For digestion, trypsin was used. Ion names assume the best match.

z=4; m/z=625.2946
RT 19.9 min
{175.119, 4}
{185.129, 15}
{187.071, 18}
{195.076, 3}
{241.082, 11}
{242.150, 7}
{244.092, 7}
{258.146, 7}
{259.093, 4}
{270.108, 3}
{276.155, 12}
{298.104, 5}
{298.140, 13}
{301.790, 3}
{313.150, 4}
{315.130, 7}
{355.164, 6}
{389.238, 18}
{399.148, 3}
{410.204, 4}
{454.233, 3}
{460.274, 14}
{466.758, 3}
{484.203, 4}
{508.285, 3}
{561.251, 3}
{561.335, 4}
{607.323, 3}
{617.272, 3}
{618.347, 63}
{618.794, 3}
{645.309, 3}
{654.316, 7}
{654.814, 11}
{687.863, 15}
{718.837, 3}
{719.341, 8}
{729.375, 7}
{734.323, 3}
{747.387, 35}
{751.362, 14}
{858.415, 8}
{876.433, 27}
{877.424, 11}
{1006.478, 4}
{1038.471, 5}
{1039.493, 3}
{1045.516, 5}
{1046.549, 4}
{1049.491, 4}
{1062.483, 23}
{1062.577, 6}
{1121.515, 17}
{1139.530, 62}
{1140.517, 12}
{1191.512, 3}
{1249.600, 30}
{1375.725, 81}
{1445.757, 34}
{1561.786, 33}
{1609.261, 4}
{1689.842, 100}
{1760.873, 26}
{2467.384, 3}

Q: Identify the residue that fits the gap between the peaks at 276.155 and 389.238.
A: The spacing comes out at 113.083. That corresponds to leucine or isoleucine (L/I), residue mass 113.084.

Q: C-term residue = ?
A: Residue: lysine (K).

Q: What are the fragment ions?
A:
m/z 276.155: y2 +EK
m/z 389.238: y3 +L
m/z 460.274: y4 +A
m/z 561.335: y5 +T
m/z 618.347: y6 +G
m/z 747.387: y7 +E
m/z 876.433: y8 +E
m/z 1062.483: y10 +GE
m/z 508.285: b4
m/z 751.362: b7 +GAN[+0.9840]
m/z 1038.471: b10 +GTE
m/z 1139.530: b11 +T
m/z 618.794: b12^2 +P
m/z 654.316: b13^2 +A
m/z 718.837: b14^2 +E
m/z 258.146: y2-H2O
m/z 729.375: y7-H2O
m/z 858.415: y8-H2O
m/z 1121.515: b11-H2O
m/z 645.309: b13-H2O^2
m/z 244.092: internal-GAN[+0.9840]
m/z 298.140: internal-PAE
m/z 484.203: internal-PAEGE
m/z 654.814: b13^2+i

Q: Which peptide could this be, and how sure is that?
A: LKEHGAN[+0.9840]GTETPAEGEEEGTALEK 0.95